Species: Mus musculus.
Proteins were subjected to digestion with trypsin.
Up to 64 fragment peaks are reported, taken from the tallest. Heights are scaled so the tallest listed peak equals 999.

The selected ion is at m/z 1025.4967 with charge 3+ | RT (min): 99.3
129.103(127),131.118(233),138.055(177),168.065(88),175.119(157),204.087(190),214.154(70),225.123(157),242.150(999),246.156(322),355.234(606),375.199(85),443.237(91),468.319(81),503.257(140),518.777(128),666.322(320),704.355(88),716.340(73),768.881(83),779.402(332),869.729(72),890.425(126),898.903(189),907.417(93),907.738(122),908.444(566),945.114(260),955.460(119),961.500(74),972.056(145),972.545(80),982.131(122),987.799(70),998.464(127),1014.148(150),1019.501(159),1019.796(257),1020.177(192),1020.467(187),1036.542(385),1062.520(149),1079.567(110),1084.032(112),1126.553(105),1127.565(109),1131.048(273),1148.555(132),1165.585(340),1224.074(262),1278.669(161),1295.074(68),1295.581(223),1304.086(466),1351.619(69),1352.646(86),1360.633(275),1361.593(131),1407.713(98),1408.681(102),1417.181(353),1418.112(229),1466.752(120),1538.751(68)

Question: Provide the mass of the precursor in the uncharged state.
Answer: The m/z less the proton mass (1.00728), all multiplied by 3, is 3073.468 Da.

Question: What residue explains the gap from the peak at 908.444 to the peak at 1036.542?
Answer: That is a gap of 128.098, so it matches lysine (K) (residue mass 128.095).

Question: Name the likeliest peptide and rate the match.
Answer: LQLLC(+57.02)GEHKSENEEELEKELYQEAR
Chance of being right: 0.99
Alternative assignments: nothing close

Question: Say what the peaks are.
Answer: y1+ 175.119; y2+ 246.156; y3+ 375.199; y4+ 503.257; y5+ 666.322; y6+ 779.402; y7+ 908.444; y8+ 1036.542; y8++ 518.777; y9+ 1165.585; y10+ 1278.669; y11+ 1407.713; y11++ 704.355; y12++ 768.881; y14++ 890.425; y16++ 998.464; y17++ 1062.520; y18++ 1131.048; y20++ 1224.074; y21++ 1304.086; y22++ 1360.633; y22+++ 907.417; y23++ 1417.181; y23+++ 945.114; y24+++ 987.799; b2+ 242.150; b3+ 355.234; b4+ 468.319; b9+ 1079.567; b15++ 898.903; b16++ 955.460; b18++ 1084.032; b19++ 1148.555; y21-H2O++ 1295.074; y21-NH3++ 1295.581; y22-H2O++ 1351.619; b2-NH3+ 225.123; a2+ 214.154; parent-H2O+++ 1019.501